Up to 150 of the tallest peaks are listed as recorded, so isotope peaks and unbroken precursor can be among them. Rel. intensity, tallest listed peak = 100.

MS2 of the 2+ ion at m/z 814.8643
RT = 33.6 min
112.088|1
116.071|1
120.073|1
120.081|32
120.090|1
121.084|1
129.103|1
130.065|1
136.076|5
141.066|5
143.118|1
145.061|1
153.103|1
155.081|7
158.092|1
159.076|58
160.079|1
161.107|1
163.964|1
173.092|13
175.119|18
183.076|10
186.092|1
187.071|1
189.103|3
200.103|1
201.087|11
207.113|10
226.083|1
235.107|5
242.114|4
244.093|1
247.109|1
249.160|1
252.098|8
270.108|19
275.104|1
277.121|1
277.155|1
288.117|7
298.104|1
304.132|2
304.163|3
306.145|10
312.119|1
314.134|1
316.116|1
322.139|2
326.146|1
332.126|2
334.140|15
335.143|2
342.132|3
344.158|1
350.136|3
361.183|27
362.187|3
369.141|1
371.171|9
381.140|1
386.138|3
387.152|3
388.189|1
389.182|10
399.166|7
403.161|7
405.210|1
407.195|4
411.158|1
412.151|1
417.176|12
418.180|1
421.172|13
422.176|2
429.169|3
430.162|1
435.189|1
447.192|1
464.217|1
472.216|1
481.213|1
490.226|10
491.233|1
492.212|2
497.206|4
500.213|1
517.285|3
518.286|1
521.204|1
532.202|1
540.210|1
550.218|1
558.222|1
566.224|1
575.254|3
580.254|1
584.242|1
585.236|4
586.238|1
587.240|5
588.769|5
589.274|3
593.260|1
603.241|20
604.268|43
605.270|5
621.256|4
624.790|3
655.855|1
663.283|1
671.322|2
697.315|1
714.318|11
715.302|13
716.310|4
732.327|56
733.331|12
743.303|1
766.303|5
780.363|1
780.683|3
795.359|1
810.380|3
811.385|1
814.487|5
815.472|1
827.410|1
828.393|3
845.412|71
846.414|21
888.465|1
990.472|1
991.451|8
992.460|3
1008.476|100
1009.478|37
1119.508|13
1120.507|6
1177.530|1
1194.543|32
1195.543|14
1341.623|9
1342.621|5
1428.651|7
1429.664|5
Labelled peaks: [(1008.476, "y8"), (845.412, "y7"), (159.076, "internal AS"), (732.327, "y6"), (604.268, "y5"), (1009.478, "y8 isotope"), (120.081, "F immonium"), (1194.543, "y9"), (361.183, "y3"), (846.414, "y7 isotope"), (603.241, "b5-H2O"), (270.108, "b3-H2O"), (175.119, "y1"), (334.140, "internal FE(+57.02)"), (1195.543, "y9 isotope"), (715.302, "y6-NH3"), (173.092, "a2"), (421.172, "internal SFE(+57.02)"), (417.176, "b4-H2O"), (733.331, "y6 isotope"), (714.318, "y6-H2O"), (201.087, "b2"), (207.113, "internal SF-CO"), (183.076, "b2-H2O"), (490.226, "y4"), (306.145, "internal ASF"), (1341.623, "y10"), (991.451, "y8-NH3"), (288.117, "b3"), (1428.651, "y11"), (403.161, "internal SFE(+57.02)-H2O"), (766.303, "b6-H2O"), (605.270, "y5 isotope"), (136.076, "Y immonium"), (1429.664, "y11 isotope"), (587.240, "y5-NH3"), (588.769, "y9-H2O 2+"), (235.107, "internal SF"), (141.066, "internal AS-H2O"), (1342.621, "y10 isotope"), (407.195, "a4"), (716.310, "y6-NH3 isotope"), (621.256, "b5"), (497.206, "internal FE(+57.02)Y"), (304.163, "y2"), (828.393, "y7-NH3"), (992.460, "y8-NH3 isotope"), (589.274, "y9-H2O 2+ isotope"), (350.136, "internal E(+57.02)Y"), (362.187, "y3 isotope"), (322.139, "internal E(+57.02)Y-CO"), (492.212, "internal ASFE(+57.02)"), (335.143, "internal FE(+57.02) isotope"), (332.126, "internal E(+57.02)Y-H2O"), (422.176, "internal SFE(+57.02) isotope"), (316.116, "internal EGE"), (593.260, "a5"), (158.092, "y1-NH3"), (472.216, "y4-H2O"), (121.084, "F immonium isotope"), (160.079, "internal AS isotope"), (990.472, "y8-H2O"), (418.180, "b4-H2O isotope"), (435.189, "b4"), (249.160, "internal YL-CO"), (344.158, "y3-NH3"), (827.410, "y7-H2O"), (491.233, "y4 isotope"), (226.083, "internal NE-H2O"), (187.071, "internal EG"), (277.155, "internal YL"), (244.093, "internal NE"), (298.104, "internal EGE-H2O"), (112.088, "R-NH3 immonium")]
Sequence: EASFE(+57.02)YLQNEGER
Estimated probability: 0.90
PTMs: carbamidomethylation on E5; Calculated mass: 1627.7114 Da; Precursor error: +1.6 ppm; Explained intensity: 84%; Observed mass: 1627.714 Da; Order taken from the database: E1-A2

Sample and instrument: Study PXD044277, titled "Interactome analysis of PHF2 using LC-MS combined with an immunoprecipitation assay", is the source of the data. Source species: Homo sapiens. Sample conditions: strain: HepG2; material: cells; genotype: overexpression of Flag/SBP-tagged PHF2; extract: streptavidin affinity pull-down; treatment: bait: Flag/SBP-PHF2. Digestion: trypsin. The instrument was Q Exactive, and the fragmentation method was HCD.